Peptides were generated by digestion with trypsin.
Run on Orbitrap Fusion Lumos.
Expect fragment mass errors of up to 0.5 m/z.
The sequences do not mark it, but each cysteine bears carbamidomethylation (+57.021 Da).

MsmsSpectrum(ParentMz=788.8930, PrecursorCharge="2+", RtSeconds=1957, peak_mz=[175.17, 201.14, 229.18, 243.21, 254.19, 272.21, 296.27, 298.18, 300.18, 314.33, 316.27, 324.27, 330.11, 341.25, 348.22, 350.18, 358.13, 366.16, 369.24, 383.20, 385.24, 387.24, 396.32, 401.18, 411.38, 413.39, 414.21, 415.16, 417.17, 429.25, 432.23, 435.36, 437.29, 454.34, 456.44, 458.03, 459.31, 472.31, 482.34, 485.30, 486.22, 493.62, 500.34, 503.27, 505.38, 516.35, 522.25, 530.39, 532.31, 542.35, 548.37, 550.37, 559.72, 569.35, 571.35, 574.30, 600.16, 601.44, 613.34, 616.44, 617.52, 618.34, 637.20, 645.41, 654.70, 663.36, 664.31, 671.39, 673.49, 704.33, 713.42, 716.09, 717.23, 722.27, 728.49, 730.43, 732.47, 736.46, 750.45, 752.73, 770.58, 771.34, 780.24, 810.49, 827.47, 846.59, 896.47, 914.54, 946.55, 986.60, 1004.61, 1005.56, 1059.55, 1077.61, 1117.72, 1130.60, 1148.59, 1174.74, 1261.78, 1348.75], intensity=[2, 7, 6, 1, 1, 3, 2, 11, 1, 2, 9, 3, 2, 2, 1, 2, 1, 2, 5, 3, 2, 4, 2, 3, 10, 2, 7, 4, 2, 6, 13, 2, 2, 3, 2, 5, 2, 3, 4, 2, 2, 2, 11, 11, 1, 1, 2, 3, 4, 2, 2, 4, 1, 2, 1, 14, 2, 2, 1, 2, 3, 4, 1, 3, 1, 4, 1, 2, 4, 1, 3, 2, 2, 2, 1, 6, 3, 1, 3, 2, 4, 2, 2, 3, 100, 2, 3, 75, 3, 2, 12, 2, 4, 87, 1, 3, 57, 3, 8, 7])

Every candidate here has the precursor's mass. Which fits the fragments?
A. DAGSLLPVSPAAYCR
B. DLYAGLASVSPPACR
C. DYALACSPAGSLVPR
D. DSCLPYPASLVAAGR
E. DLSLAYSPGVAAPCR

E, DLSLAYSPGVAAPCR. How many b and y ions does each candidate match? 3 for A, 8 for B, 5 for C, 5 for D and 21 for E.

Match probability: 0.99
Fragment matches:
  201.14 a2
  229.18 b2
  298.18 b3-H2O
  316.27 b3
  411.38 b4-H2O
  429.25 b4
  432.23 y3
  472.31 a5
  482.34 b5-H2O
  486.22 y4-NH3
  500.34 b5
  503.27 y4
  574.30 y5
  645.41 b6-H2O
  663.36 b6
  664.31 b6 isotope
  673.49 y6
  713.42 y7-NH3
  730.43 y7
  732.47 b7-H2O
  750.45 b7
  810.49 y8-NH3
  827.47 y8
  896.47 y9-H2O
  914.54 y9
  1059.55 y10-H2O
  1077.61 y10
  1130.60 y11-H2O
  1148.59 y11
  1261.78 y12
  1348.75 y13